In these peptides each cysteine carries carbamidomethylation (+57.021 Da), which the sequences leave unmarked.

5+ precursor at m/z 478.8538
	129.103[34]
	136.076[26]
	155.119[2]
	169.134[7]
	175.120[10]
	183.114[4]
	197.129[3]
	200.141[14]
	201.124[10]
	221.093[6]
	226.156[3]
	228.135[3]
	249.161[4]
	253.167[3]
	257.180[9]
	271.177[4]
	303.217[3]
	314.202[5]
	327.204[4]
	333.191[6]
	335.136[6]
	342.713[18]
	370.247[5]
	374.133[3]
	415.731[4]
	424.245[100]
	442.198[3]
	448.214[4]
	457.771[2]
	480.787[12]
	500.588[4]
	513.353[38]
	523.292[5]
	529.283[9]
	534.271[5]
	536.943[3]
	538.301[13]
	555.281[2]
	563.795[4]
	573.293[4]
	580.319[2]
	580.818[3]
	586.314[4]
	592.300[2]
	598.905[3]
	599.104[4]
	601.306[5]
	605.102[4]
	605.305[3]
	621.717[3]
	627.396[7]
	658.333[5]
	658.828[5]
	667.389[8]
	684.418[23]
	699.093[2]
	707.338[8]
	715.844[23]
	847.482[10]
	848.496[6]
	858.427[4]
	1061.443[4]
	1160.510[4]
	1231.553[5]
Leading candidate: AKAVSEKEVDSGNDIYGNPIKR
Assignment confidence: secure, 99%
Not ruled out: none in contention
Modifications: none; Calculated monoisotopic mass: 2389.2238 Da; Precursor error: +3.7 ppm; Explained intensity: 70%; Bonds covered: 13 of 21; Protein: Metalloproteinase inhibitor 2 (TIMP2, P16035); Location: 47-68; Order not fixed by the main ion series: A1-K2, S5-D10, S11-G12, P19-I20
Matched peaks:
immonium Y	136.076
y1	175.120
b2-NH3	183.114
b2	200.141
internal-YG	221.093
b3-H2O	253.167
y4²⁺	257.180
b3	271.177
y2	303.217
y5²⁺	314.202
internal-YGN	335.136
y6²⁺	342.713
b4	370.247
internal-DSGN	374.133
y7-NH3²⁺	415.731
y7²⁺	424.245
y8²⁺	480.787
y4	513.353
b10²⁺	529.283
y9²⁺	538.301
b11-H2O²⁺	563.795
b12-H2O²⁺	592.300
b12²⁺	601.306
y5	627.396
b13²⁺	658.333
y6-NH3	667.389
y6	684.418
b14-NH3²⁺	707.338
b14²⁺	715.844
y7	847.482

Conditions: The sample originates from Homo sapiens. Experimental condition: strain: MDA-MB-231 parental; material: conditioned medium (secretome); treatment: hypoxia (1% oxygen); time: 24 h; medium: serum-free DMEM; method: label-free. The protein sample was treated with trypsin for digestion. Fragmentation used: HCD.